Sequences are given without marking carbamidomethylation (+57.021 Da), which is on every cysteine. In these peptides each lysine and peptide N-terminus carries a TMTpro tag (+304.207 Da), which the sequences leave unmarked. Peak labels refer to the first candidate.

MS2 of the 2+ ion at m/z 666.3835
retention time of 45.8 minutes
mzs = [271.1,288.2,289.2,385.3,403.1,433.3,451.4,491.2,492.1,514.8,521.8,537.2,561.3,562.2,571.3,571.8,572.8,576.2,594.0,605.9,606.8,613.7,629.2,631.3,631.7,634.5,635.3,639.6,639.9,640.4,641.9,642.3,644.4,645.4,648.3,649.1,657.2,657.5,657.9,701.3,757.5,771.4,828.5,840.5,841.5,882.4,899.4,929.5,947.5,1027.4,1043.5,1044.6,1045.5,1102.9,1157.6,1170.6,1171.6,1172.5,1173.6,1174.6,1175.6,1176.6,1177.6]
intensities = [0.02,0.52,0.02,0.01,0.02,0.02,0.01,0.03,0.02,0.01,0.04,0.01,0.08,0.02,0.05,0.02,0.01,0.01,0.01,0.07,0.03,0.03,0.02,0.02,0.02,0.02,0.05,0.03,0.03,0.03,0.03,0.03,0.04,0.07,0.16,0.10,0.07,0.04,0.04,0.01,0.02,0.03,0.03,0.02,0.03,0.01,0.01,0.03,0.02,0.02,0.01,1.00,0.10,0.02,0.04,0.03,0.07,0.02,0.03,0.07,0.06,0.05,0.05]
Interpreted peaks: 288.2 [y2 +LR], 771.4 [y7], 433.3 [b1 +Q], 561.3 [b2 +Q], 757.5 [b4 +PV], 828.5 [b5 +A], 929.5 [b6 +T], 1044.6 [b7 +D], 1157.6 [b8 +L], 271.1 [y2-NH3], 640.4 [b3-H2O], 562.2 [b2 isotope], 1045.5 [b7 isotope]
ID: QQPVATDLR (prob. 0.99)
Modified residues: only the fixed ones
Chemical formula: C51[13C]7H99N15[15N]2O18
Explained intensity: 53%
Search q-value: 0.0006
Order not shown by the fragments: P3-V4

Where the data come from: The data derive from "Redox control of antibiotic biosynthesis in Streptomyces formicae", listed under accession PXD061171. Sample organism: Streptomyces formicae. Recorded for this sample: material: whole-cell biomass; medium: SFM agar; time: 5 days growth. Proteins were cut into peptides with trypsin. The fragmentation method was CID, and the measurements were made on Orbitrap Eclipse. Fragment masses are of low resolution, good to about 0.5 m/z.